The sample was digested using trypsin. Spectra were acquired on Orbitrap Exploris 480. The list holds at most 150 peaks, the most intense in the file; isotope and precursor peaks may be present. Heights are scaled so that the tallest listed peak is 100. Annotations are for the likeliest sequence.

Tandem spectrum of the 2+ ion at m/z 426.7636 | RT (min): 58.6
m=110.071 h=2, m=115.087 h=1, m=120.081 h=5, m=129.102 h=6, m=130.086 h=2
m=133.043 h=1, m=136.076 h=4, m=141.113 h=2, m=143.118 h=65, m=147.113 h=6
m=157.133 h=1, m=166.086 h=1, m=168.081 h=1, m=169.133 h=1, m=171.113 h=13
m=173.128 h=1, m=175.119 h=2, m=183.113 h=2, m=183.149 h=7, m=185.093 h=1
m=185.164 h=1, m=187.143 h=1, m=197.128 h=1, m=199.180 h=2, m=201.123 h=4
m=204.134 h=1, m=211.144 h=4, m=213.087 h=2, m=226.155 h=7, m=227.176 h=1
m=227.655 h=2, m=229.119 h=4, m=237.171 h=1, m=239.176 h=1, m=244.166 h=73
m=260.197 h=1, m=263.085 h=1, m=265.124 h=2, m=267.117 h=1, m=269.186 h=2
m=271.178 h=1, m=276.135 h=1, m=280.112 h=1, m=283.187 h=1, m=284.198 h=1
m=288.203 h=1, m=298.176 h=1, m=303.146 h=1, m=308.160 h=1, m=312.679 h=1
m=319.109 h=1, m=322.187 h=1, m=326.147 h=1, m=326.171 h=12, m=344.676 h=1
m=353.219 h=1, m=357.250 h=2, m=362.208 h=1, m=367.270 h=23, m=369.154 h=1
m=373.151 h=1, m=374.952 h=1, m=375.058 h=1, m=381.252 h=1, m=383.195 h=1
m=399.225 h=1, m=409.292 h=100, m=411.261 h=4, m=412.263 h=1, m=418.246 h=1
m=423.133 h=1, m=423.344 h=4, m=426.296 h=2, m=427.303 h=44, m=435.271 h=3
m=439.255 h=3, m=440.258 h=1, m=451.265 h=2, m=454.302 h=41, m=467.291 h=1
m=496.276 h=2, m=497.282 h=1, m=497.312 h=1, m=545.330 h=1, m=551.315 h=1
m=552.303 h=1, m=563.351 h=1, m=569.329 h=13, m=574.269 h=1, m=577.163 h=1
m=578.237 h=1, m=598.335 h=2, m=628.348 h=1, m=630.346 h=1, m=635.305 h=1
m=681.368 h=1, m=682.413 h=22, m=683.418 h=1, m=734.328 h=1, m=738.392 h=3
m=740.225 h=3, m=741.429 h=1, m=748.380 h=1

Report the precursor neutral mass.
Evaluating 2 × (m/z − 1.00728) gives 851.513 Da.

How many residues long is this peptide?
It has 8 residues.

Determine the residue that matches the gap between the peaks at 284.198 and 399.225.
The spacing of 115.027 matches aspartate (D), whose residue mass is 115.027.

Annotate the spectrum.
y2: 244.166
a2: 143.118
y4: 454.302
y6: 682.413
y5: 569.329
b2: 171.113
internal LDP: 326.171
y2-H2O: 226.155
internal PI-CO: 183.149
y1-H2O: 129.102
y1: 147.113
internal LD: 229.119
internal PI: 211.144
internal LD-CO: 201.123
internal LLDP: 439.255
y3: 357.250
y1-NH3: 130.086
internal DP: 213.087
b5: 496.276
internal LL-CO: 199.180
y4++: 227.655
b3: 284.198
internal LL: 227.176
y5-NH3: 552.303
internal DP-CO: 185.093
y5-H2O: 551.315
b4: 399.225
y6 isotope: 683.418
precursor-NH3++: 418.246
internal LLDP isotope: 440.258
b5 isotope: 497.282

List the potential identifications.
GLLDPIPK
ID confidence: 0.99

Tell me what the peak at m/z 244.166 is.
The ion at m/z 244.166 is y2, corresponding to the last 2 residues (PK), charge 1+.